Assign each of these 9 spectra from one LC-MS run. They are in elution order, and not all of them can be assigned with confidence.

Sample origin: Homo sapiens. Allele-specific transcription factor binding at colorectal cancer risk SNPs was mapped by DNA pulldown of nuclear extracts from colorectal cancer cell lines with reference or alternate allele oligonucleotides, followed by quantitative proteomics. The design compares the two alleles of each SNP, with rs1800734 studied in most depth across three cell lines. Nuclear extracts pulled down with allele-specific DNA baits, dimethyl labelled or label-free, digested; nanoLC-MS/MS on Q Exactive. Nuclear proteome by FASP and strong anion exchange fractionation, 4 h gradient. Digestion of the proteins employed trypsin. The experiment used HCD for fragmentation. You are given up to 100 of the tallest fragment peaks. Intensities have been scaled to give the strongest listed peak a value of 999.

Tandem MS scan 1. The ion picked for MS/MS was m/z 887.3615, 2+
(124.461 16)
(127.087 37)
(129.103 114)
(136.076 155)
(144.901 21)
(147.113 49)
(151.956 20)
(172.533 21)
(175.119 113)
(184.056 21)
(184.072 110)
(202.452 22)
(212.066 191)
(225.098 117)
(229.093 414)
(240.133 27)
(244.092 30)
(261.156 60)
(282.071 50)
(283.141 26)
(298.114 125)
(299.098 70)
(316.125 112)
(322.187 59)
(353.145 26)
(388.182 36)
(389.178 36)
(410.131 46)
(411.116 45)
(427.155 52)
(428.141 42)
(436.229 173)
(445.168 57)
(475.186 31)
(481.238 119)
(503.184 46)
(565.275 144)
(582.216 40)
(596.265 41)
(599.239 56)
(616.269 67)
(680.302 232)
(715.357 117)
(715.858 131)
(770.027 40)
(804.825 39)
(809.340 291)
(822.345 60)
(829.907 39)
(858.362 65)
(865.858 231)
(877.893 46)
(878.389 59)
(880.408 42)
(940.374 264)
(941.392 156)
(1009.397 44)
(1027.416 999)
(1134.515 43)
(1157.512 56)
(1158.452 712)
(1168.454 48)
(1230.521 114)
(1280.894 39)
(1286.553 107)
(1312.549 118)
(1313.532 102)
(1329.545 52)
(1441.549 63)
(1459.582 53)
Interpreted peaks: 1027.416 y8 | 1158.452 y9 | 229.093 b2 | 809.340 y6 | 940.374 y7 | 680.302 y5 | 212.066 b2-17 | 436.229 y3 | 565.275 y4 | 298.114 b3-18 | 175.119 y1 | 316.125 b3 | 299.098 b3-17 | 616.269 b5 | 322.187 y2 | 445.168 b4 | 599.239 b5-17 | 1329.545 y10 | 427.155 b4-18 | 1009.397 y8-18 | 428.141 b4-17 | 388.182 SEK(carb) internal | 244.092 EN internal
First choice: NNSEK(carb)MSMEDENFR
Conf.: 0.99
Protein's organism: Homo sapiens

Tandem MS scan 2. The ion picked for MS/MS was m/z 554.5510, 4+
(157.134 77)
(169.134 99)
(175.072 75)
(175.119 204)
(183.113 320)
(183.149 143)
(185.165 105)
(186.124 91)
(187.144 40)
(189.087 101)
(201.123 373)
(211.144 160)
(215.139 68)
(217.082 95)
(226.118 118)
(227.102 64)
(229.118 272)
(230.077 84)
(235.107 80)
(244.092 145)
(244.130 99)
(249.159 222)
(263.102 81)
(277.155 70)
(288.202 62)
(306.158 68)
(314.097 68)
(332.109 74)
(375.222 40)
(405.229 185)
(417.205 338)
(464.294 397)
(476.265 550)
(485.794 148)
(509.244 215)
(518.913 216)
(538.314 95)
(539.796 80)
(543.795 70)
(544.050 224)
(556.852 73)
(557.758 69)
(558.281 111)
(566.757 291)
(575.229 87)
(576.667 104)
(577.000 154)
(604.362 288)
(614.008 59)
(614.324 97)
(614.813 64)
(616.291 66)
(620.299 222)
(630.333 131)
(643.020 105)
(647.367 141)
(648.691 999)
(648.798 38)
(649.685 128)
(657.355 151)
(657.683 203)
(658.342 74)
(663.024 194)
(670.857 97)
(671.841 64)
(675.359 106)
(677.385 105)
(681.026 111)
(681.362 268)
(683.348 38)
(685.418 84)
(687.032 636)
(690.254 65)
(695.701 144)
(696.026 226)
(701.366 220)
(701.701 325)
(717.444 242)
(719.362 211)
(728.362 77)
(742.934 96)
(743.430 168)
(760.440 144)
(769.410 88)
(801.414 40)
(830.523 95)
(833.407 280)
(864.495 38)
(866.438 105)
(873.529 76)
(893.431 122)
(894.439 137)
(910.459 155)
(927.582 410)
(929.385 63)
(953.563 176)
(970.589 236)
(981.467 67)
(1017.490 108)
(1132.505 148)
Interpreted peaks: 648.691 y17^3 | 687.032 y18^3 | 476.265 y4 | 927.582 y8 | 464.294 y8^2 | 604.362 y5 | 681.362 b18^3 13C | 717.444 y6 | 175.119 y1 | 405.229 y3 | 743.430 y13^2 13C | 577.000 y15^3 13C | 681.026 b18^3 | 576.667 y15^3 | 244.130 a2 | 742.934 y13^2 | 830.523 y7 | 685.418 y12^2 | 332.109 DSE internal | 556.852 y10^2 | 306.158 y2 | 314.097 DSE-18 internal | 864.495 y15^2
First choice: (carb)-LDSEDKDKEGKPLLKAVMR
Conf.: 0.99
Protein's organism: Homo sapiens

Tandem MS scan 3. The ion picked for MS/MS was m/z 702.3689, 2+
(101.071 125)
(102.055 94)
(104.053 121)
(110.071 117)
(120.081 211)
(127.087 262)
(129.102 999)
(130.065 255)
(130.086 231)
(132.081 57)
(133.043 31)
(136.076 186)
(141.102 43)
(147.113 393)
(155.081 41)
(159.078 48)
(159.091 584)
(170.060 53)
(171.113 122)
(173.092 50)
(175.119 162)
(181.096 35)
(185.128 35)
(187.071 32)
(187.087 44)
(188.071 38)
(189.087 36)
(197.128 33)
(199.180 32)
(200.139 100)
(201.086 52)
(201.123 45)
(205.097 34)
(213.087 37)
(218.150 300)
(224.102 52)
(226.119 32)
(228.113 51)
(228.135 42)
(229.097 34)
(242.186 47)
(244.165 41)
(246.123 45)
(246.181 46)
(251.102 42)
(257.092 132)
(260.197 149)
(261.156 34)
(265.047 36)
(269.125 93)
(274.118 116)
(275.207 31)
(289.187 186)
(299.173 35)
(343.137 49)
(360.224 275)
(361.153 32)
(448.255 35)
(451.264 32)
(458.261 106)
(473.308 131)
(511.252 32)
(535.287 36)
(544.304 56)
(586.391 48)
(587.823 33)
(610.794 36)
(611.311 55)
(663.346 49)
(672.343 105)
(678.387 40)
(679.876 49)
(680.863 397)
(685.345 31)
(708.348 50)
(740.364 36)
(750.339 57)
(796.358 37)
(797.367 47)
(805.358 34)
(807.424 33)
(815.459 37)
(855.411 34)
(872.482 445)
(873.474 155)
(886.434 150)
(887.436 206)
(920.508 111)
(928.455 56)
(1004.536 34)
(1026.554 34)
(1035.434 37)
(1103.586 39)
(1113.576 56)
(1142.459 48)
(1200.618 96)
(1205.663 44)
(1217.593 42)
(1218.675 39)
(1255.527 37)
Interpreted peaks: 129.102 y1-18 | 159.091 imm W | 872.482 y9 | 147.113 y1 | 218.150 y2 | 360.224 y4 | 130.086 y1-17 | 289.187 y3 | 473.308 y5 | 274.118 b2 | 200.139 y2-18 | 1200.618 y12-17 | 343.137 b3-18 | 586.391 y6 | 201.123 y2-17 | 246.123 a2 | 815.459 y8 | 1026.554 y10-17 | 361.153 b3
First choice: WSSK(carb)GNDIIAAAK
Conf.: 0.60
Could also be: (carb)-WSSKGNDIIAAAK (0.40)
Protein's organism: Homo sapiens

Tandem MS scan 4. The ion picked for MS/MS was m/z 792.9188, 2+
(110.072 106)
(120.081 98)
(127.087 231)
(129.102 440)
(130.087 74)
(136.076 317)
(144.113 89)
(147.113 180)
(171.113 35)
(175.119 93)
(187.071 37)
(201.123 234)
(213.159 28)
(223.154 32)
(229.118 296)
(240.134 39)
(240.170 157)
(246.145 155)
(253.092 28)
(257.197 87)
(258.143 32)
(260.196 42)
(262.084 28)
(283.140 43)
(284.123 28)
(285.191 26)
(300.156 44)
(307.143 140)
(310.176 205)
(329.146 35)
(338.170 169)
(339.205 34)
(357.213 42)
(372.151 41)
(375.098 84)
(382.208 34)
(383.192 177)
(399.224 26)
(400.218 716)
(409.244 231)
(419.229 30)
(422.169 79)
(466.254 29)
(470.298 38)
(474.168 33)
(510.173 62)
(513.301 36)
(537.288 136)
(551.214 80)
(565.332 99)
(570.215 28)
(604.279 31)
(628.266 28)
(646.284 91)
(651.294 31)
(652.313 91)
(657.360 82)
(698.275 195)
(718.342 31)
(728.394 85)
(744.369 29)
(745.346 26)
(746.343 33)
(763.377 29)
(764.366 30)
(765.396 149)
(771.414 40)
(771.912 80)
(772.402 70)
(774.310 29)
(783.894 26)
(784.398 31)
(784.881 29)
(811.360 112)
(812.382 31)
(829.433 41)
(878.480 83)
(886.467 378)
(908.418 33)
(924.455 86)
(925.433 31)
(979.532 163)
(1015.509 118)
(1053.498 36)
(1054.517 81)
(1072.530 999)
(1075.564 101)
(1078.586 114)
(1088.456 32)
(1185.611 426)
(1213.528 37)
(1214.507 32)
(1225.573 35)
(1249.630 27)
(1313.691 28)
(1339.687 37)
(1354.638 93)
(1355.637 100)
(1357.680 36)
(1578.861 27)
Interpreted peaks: 1072.530 y10 | 400.218 b3 | 129.102 y1-18 | 1185.611 y11 | 886.467 y8 | 136.076 imm Y | 409.244 y3 | 310.176 y2 | 147.113 y1 | 383.192 b3-17 | 1015.509 y9 | 565.332 y5 | 728.394 y6 | 657.360 y12^2 | 1054.517 y10-18 | 130.087 y1-17 | 300.156 IGE internal | 240.134 EK-18 internal | 187.071 GE internal | 513.301 b4 | 171.113 IG internal | 382.208 b3-18 | 258.143 EK internal | 784.398 precursor-17^2 | 419.229 YGVV internal
First choice: (carb)-VEKIGEGTYGVVYK
Conf.: 0.98

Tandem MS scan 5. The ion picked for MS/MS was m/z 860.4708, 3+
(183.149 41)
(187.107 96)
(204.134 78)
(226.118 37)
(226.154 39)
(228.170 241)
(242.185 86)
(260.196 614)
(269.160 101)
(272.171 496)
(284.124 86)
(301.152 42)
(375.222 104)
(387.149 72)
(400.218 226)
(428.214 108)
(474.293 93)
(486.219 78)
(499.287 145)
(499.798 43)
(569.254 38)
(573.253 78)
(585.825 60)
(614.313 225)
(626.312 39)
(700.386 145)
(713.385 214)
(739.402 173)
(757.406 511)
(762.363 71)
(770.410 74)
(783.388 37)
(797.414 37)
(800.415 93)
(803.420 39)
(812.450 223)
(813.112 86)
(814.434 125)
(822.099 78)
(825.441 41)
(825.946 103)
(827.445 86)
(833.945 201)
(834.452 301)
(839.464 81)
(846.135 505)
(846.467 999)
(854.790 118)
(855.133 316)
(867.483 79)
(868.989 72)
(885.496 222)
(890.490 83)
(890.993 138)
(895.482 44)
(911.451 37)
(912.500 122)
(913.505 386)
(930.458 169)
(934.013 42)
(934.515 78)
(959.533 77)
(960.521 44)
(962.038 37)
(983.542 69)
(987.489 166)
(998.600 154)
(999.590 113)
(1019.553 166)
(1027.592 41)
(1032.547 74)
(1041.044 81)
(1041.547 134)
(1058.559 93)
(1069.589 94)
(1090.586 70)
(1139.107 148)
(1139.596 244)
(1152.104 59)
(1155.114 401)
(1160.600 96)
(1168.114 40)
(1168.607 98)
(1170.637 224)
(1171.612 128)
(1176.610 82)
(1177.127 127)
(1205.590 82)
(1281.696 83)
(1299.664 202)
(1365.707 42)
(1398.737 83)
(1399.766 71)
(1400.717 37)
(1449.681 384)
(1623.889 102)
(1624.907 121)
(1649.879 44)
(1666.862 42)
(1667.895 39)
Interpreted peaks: 260.196 y2 | 757.406 y7 | 913.505 b9 | 834.452 y15^2 13C | 1139.596 y21-17^2 | 228.170 b2 | 400.218 b4 | 614.313 b6 | 1170.637 y11 | 885.496 y8 | 713.385 b7 | 1299.664 y12 | 833.945 y15^2 | 739.402 y7-18 | 998.600 y9 | 1139.107 y21-18^2 | 700.386 y6 | 499.287 b5 | 890.993 y16^2 13C | 1041.547 y19^2 13C | 854.790 precursor-17^3 | 375.222 y3 | 269.160 PK(carb) internal | 1168.607 y22-17^2 13C | 187.107 VS internal | 1160.600 b22^2 | 474.293 y4 | 800.415 b8 | 284.124 GPE internal | 242.185 y2-18 | 827.445 y23^3 | 1398.737 y13 | 890.490 y16^2 | 1176.610 y22^2 | 1041.044 y19^2 | 867.483 y8-18 | 934.515 y17^2 13C | 1032.547 y19-17^2 | 387.149 GDVD internal | 1090.586 y20^2 | 983.542 y18^2 | 585.825 y11^2 | 1152.104 b22-17^2 | 1649.879 y15-17 | 895.482 b9-18 | 499.798 y9^2 | 934.013 y17^2 | 301.152 KGD internal | 825.441 y15-17^2 | 1168.114 y22-17^2 | 783.388 b8-17
First choice: VKGDVDVSLPK(carb)VEGDLKGPEVDIK
Conf.: 0.99
Protein's organism: Homo sapiens

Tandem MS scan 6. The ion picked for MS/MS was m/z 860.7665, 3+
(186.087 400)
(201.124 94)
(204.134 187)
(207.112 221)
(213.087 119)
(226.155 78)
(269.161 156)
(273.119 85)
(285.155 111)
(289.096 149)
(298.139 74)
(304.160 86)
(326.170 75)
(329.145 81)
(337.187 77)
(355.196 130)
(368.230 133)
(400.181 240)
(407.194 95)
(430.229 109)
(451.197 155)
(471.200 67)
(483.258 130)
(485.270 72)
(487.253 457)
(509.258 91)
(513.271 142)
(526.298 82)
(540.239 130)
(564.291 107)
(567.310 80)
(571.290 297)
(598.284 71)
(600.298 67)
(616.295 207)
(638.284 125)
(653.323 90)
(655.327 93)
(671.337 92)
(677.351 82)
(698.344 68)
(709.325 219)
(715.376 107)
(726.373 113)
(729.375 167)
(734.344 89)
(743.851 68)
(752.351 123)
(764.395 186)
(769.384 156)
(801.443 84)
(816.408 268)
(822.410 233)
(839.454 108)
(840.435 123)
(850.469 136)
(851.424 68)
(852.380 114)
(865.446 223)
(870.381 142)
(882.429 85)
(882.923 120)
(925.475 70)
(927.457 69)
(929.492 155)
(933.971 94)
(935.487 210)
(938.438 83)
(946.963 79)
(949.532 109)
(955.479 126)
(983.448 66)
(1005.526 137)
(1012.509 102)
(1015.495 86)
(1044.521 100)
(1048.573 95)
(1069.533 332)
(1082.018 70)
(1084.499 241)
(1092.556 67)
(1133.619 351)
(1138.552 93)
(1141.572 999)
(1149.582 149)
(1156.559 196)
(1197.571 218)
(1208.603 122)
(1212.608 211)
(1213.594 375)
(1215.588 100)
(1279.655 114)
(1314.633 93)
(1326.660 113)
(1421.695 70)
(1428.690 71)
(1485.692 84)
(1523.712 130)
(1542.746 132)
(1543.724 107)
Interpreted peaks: 1141.572 y11 | 487.253 y5 | 186.087 b2 | 571.290 y11^2 | 816.408 y8 | 400.181 b4 | 1212.608 y12 | 616.295 y6 | 204.134 y2 | 729.375 y7 | 929.492 y9 | 513.271 b5 | 368.230 PK(carb)V internal | 483.258 PK(carb)VD internal | 955.479 y18^2 | 1326.660 y13 | 285.155 b3 | 430.229 y4 | 1044.521 y10 | 655.327 PDLSLE internal | 671.337 b7 | 653.323 b7-18 | 329.145 NVD internal | 946.963 y18-17^2 | 326.170 PDL internal | 485.270 a5 | 598.284 y6-18 | 1421.695 b14-18 | 698.344 PK(carb)VDTN internal | 600.298 b6
First choice: ANVDISAPK(carb)VDTNAPDLSLEGPEGK
Conf.: 0.99
Protein's organism: Homo sapiens

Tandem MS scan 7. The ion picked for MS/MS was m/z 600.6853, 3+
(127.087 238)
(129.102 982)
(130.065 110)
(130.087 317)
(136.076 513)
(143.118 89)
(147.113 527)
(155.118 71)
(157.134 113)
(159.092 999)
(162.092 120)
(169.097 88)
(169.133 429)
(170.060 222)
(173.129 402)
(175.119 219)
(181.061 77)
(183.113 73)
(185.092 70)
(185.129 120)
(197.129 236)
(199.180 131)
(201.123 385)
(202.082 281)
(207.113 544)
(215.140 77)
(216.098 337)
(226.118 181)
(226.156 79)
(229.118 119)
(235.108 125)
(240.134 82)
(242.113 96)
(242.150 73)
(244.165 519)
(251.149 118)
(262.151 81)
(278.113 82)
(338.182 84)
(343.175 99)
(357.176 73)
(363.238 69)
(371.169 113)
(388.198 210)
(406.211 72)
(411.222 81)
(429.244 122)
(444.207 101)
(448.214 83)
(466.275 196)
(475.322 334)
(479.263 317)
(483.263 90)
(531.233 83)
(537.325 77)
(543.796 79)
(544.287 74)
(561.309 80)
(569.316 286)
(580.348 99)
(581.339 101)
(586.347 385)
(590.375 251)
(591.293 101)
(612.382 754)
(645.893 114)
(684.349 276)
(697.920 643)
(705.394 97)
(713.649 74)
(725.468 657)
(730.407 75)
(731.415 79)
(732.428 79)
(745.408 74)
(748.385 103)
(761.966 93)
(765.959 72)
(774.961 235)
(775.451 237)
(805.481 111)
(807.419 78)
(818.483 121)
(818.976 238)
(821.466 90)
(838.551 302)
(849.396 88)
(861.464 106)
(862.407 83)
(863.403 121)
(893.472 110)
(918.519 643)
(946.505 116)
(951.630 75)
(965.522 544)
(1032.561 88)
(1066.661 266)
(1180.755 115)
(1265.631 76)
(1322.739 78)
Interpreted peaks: 129.102 y1-18 | 612.382 y5 | 725.468 y6 | 697.920 y12^2 | 147.113 y1 | 475.322 y4 | 130.087 y1-17 | 838.551 y7 | 1066.661 y9 | 590.375 y10^2 | 388.198 b3-18 | 466.275 HSLK internal | 645.893 y11-17^2 | 805.481 y14^2 | 444.207 SQLD internal | 761.966 y13^2 | 849.396 b7 | 338.182 IHS internal | 278.113 b2 | 537.325 y14^3 | 951.630 y8 | 357.176 QLD internal | 406.211 b3 | 363.238 y6^2
First choice: (carb)-FSKSQLDIIIHSLKK
Conf.: 0.99
Protein's organism: Homo sapiens

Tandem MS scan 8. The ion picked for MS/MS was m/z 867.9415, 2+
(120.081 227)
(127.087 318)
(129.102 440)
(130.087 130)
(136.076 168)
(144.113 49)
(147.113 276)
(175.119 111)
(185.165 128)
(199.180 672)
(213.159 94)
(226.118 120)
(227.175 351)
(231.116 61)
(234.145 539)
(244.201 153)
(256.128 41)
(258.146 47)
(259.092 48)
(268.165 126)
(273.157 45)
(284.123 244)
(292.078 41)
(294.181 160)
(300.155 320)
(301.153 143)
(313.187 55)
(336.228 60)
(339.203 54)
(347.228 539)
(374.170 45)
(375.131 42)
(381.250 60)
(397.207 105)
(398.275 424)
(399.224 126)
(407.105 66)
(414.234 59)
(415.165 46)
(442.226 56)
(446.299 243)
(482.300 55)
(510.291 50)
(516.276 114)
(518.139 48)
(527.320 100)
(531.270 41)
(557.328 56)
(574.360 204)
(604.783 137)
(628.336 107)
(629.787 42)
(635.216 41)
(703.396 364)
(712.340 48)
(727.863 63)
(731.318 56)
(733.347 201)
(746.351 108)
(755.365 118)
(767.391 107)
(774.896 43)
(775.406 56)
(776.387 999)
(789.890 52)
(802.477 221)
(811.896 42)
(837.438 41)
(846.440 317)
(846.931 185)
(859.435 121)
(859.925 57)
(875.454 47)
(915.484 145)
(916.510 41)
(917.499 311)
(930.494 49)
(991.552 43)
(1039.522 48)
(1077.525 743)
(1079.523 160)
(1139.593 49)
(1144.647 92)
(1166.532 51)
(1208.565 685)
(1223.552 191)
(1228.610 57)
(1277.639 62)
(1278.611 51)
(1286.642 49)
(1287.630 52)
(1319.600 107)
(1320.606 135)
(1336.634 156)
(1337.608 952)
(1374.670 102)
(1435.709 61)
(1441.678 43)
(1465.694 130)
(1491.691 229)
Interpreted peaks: 1337.608 y11 | 1077.525 y9 | 1208.565 y10 | 234.145 y2 | 347.228 y3 | 129.102 a1 | 398.275 b3 | 703.396 y6 | 917.499 y8 | 147.113 y1 | 446.299 y4 | 802.477 y7 | 574.360 y5 | 733.347 y12^2 | 604.783 y10^2 | 1320.606 y11-17 | 130.087 y1-17 | 1465.694 y12 | 185.165 VL-28 internal | 859.435 precursor-17^2 | 1319.600 y11-18 | 527.320 b4 | 213.159 VL internal | 407.105 MC(cam)D internal | 381.250 b3-17 | 557.328 y5-17 | 789.890 y13^2 | 510.291 b4-17 | 258.146 KE internal | 375.131 C(cam)DV internal | 292.078 MC(cam) internal
First choice: (carb)-ILKEMC(cam)DVEQVLSK
Conf.: 0.99
Protein's organism: Homo sapiens

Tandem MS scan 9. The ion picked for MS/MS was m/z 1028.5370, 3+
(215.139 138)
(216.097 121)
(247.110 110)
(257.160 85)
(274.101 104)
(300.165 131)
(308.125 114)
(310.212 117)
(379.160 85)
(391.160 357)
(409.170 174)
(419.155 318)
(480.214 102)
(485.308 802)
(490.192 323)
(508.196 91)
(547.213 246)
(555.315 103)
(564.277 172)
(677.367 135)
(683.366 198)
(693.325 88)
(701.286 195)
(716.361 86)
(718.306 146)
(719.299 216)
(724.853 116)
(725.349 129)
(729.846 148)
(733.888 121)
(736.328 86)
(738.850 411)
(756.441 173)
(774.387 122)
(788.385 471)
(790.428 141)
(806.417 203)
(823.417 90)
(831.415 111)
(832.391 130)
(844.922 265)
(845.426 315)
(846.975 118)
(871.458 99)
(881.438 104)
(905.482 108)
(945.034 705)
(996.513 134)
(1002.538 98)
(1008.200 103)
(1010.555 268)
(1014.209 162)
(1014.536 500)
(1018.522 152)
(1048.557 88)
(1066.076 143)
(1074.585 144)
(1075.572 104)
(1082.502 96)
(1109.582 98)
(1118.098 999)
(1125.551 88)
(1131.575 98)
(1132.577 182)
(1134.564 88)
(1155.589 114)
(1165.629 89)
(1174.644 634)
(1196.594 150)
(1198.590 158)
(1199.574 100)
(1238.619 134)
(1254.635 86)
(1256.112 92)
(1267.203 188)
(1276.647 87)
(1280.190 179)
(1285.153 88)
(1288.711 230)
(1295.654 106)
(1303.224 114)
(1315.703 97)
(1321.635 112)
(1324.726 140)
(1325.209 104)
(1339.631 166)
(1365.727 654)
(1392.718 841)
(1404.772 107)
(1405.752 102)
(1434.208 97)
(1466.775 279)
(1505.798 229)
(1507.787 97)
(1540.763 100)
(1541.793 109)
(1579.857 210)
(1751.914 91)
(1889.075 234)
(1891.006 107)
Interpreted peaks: 1118.098 y19^2 | 485.308 y4 | 945.034 y16^2 | 1365.727 y11 | 1174.644 y20^2 | 490.192 b5-18 | 419.155 b4-18 | 1466.775 y12 | 1010.555 y17^2 | 547.213 b6-18 | 1889.075 y16 | 1288.711 y22^2 | 719.299 b7-17 | 1579.857 y13 | 683.366 y11^2 | 1280.190 y22-17^2 | 756.441 y6 | 1018.522 y8 | 718.306 b7-18 | 1074.585 y18^2 | 1066.076 y18-17^2 | 790.428 y13^2 | 215.139 LT internal | 300.165 AGK(carb) internal | 832.391 b8-17 | 216.097 SQ internal | 733.888 y12^2 | 846.975 y14^2 | 310.212 PVI internal | 1155.589 y9 | 308.125 SGY internal | 274.101 b3 | 1405.752 y24^2 | 871.458 y7 | 1109.582 y19-17^2 | 1315.703 y23-17^2 | 508.196 b5 | 1165.629 y20-18^2 | 736.328 b7 | 257.160 y2-18 | 379.160 SGYA internal
First choice: ESGYAGK(carb)ISQMPVILTPLHFDRDPLQK
Conf.: 0.99
Protein's organism: Homo sapiens